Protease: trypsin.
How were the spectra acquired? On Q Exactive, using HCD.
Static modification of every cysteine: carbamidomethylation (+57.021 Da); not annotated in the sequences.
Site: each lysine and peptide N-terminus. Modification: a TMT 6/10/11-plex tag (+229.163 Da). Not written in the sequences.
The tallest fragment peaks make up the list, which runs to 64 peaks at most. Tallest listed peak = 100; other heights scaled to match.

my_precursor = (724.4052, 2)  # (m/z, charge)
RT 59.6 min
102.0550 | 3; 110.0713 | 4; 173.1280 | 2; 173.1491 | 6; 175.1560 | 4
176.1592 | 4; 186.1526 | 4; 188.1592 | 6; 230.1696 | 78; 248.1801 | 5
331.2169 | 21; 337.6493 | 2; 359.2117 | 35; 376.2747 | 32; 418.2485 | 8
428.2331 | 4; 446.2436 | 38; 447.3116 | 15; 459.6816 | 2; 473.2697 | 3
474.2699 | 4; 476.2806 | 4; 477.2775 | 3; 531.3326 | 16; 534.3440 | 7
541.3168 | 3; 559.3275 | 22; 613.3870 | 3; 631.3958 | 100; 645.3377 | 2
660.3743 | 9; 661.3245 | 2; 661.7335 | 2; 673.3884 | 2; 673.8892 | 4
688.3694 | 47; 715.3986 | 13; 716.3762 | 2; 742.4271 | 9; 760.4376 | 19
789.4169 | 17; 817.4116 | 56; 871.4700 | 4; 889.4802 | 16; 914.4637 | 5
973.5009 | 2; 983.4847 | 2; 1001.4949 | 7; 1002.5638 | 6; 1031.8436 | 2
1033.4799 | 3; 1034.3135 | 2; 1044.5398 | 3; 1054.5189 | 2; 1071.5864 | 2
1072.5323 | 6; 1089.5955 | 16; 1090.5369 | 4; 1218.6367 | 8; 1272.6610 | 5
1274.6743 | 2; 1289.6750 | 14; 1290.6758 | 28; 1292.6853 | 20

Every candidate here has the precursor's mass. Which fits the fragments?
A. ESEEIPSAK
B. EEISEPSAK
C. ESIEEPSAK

C
The number of matched b and y ions is 12 for A, 12 for B and 16 for C.

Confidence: 0.99
Explained peaks:
631.3958	y4
230.1696	intact tag
817.4116	b5
688.3694	b4
446.2436	b2
359.2117	b1
376.2747	y1
559.3275	b3
331.2169	a1
760.4376	y5
789.4169	a5
889.4802	y6
531.3326	a3
1089.5955	y8
447.3116	y2
715.3986	prec-H2O²⁺
742.4271	y5-H2O
660.3743	a4
418.2485	a2
534.3440	y3
1001.4949	b7
1002.5638	y7
1072.5323	b8
914.4637	b6
871.4700	y6-H2O
428.2331	b2-H2O
541.3168	b3-H2O
102.0550	immonium E
613.3870	y4-H2O
1044.5398	a8
1054.5189	b8-H2O
983.4847	b7-H2O
973.5009	a7
1071.5864	y8-H2O